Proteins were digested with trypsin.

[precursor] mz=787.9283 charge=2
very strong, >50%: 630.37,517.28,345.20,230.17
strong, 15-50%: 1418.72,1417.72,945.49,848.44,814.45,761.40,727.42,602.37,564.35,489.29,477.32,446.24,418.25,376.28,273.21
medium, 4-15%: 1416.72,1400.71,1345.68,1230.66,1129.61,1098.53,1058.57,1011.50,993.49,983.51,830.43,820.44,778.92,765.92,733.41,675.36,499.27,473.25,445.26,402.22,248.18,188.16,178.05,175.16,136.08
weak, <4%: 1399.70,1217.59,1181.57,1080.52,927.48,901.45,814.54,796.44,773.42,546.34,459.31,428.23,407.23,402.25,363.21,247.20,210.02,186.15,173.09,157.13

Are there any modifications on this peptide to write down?
Yes. Modification list: a TMT 6/10/11-plex tag on the N-terminus and a TMT 6/10/11-plex tag on K10.

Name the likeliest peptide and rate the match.
(tmt)-DTAIMSYSTK(tmt) [almost certain, 99%]

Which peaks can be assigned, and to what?
136.08 Y immonium, 173.09 int TA, 230.17 cleaved tag, 345.20 b1, 376.28 y1, 418.25 a2, 428.23 b2-H2O, 446.24 b2, 459.31 y2-H2O, 477.32 y2, 489.29 a3, 499.27 b3-H2O, 517.28 b3, 546.34 y3-H2O, 564.35 y3, 602.37 a4, 630.37 b4, 727.42 y4, 733.41 a5, 761.40 b5, 778.92 prec-H2O++, 796.44 y5-H2O, 814.45 y5, 820.44 a6, 830.43 b6-H2O, 848.44 b6, 927.48 y6-H2O, 945.49 y6, 983.51 a7, 993.49 b7-H2O, 1011.50 b7, 1058.57 y7, 1080.52 b8-H2O, 1098.53 b8, 1129.61 y8, 1181.57 b9-H2O, 1230.66 y9

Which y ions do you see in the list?
y1, y2, y3, y4, y5, y6, y7, y8 and y9.

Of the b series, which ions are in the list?
b1, b2, b3, b4, b5, b6, b7 and b8.

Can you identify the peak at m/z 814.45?
Peak at m/z 814.45, assigned y5: the last 5 residues (SYSTK), charge 1+.

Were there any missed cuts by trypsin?
It has none.